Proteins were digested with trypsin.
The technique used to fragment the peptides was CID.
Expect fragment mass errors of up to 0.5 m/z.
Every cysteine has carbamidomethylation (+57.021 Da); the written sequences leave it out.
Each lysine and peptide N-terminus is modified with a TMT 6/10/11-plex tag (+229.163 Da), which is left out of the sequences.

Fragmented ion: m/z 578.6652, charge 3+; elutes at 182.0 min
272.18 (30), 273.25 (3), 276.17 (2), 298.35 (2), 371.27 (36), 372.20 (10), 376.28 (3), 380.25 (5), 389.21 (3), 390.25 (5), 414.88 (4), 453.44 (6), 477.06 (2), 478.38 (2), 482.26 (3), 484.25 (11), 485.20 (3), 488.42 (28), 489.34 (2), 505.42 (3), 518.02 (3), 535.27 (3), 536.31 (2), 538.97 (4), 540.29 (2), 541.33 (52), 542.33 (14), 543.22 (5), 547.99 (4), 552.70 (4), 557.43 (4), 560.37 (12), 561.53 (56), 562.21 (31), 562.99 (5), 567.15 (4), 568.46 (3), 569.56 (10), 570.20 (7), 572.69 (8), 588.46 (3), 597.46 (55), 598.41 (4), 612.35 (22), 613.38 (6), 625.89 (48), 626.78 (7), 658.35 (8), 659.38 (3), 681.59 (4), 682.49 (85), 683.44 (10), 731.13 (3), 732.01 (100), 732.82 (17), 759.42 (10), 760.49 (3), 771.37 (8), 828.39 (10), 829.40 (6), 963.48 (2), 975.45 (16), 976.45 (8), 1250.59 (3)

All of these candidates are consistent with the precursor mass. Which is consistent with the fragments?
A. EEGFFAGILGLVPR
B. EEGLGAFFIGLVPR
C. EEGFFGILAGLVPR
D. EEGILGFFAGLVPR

The answer is D. Matched fragment ions of the b and y series: 6 for A, 8 for B, 7 for C and 17 for D.

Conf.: almost certain, 99%
Fragment matches:
ion	m/z
y2	272.18
y3	371.27
y3 M+1	372.20
y7^2	380.25
y9^2	482.26
y4	484.25
y4 M+1	485.20
b7^2	488.42
y10^2	538.97
y5	541.33
y5 M+1	542.33
b8^2	561.53
b9^2	597.46
y6	612.35
y6 M+1	613.38
b10^2	625.89
b4	658.35
b4 M+1	659.38
b11^2	682.49
b12^2	732.01
y7	759.42
y7 M+1	760.49
b5	771.37
b6	828.39
b6 M+1	829.40
y9	963.48
b7	975.45
b7 M+1	976.45
b10	1250.59